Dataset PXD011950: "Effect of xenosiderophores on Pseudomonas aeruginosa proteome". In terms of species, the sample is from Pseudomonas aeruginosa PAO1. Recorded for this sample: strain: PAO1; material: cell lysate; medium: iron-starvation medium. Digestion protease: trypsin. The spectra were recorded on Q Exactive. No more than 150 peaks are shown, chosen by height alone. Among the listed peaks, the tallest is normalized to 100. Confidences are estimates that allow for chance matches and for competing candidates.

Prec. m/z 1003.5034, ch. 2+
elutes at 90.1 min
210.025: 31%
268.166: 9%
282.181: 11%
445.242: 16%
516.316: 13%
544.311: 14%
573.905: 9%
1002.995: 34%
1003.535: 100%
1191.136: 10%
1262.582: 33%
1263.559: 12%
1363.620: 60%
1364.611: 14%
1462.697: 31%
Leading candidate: VPALYVTGEESQQQVAMR
Posterior probability: 0.60
Other contenders: other, probability 0.40
Observed mass: 2004.992 Da
Fragment ions:
268.166	b3+
282.181	int(PAL)
445.242	int(PALY)
516.316	a5+
544.311	b5+
1262.582	y11+
1363.620	y12+
1364.611	y12+ iso1
1462.697	y13+